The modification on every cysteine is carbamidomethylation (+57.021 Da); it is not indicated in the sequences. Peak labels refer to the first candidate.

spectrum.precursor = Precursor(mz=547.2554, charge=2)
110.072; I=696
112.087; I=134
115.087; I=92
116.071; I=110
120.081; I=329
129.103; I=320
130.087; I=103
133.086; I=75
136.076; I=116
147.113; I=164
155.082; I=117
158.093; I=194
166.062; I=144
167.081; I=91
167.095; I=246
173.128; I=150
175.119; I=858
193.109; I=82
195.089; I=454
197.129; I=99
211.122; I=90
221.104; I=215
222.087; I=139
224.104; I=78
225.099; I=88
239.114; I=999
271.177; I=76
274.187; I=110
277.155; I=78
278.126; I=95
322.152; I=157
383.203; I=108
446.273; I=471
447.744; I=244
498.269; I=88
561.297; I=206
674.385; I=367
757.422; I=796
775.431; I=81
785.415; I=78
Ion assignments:
- 110.07: immonium H
- 112.09: immonium R-NH3
- 158.09: y1-NH3
- 175.12: y1
- 211.12: a2
- 221.10: b2-H2O
- 239.11: b2
- 271.18: y2-NH3
- 322.15: b3-H3PO4
- 446.27: y4
- 447.74: y8-H3PO4^2
- 498.27: precursor-H3PO4^2
- 561.30: y5
- 674.39: y6
- 757.42: y7-H3PO4
Match: THT[Phospho]LDSALR (almost certain, 99%)
Modified residues: phosphorylation on T3
Elemental formula: C42H73N14O18P
Calculated monoisotopic mass: 1092.4965 Da
Error: -0.2 ppm
Matched intensity: 61%
Bonds covered: 5 of 8
Protein: GTPase activating protein (NCU03852, Q7RW81)
Residues: 290-298

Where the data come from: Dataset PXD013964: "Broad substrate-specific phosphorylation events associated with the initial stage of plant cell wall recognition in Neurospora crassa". Sample from Neurospora crassa. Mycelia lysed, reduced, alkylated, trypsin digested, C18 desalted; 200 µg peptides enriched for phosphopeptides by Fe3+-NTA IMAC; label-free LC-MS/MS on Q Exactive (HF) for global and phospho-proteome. The sample: strain: FGSC 2489; genotype: wild type; medium: Vogel's salts, pre-grown on 2% sucrose; treatment: glucomannodextrins; dose: 2 mM; time: 2 minute; extract: IMAC phosphopeptide enrichment. For digestion, trypsin was used.